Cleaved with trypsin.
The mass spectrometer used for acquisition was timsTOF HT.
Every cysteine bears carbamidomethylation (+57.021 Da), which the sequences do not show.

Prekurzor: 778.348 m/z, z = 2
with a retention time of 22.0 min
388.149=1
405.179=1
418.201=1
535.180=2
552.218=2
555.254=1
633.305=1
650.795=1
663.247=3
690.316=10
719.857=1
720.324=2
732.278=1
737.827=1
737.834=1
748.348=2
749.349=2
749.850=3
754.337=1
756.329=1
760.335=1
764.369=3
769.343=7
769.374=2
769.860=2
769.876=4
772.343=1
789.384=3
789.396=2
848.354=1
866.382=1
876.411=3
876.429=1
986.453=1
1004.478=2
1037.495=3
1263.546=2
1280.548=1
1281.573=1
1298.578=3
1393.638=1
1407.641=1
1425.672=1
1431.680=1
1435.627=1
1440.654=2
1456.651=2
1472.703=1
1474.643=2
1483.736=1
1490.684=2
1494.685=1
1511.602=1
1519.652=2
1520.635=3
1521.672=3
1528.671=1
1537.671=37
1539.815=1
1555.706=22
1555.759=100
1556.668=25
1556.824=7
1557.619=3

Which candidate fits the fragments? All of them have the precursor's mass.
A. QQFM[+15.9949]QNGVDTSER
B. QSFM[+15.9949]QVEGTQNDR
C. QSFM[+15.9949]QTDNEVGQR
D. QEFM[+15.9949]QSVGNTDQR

QEFM[+15.9949]QSVGNTDQR, candidate D. b and y ions matched in the spectrum: 0 for A, 3 for B, 0 for C and 10 for D.

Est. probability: 99%
Fragment matches:
690.32 → y(6)
769.34 → p-H2O(2+)
1298.58 → y(11)
663.25 → b(5)-NH3
876.41 → y(8)
789.38 → y(7)
1004.48 → y(9)
552.22 → b(4)
535.18 → b(4)-NH3
633.31 → y(5)
866.38 → b(7)
848.35 → b(7)-H2O
1280.55 → y(11)-H2O
388.15 → b(3)-NH3
405.18 → b(3)
418.20 → y(3)
1281.57 → y(11)-NH3
986.45 → y(9)-H2O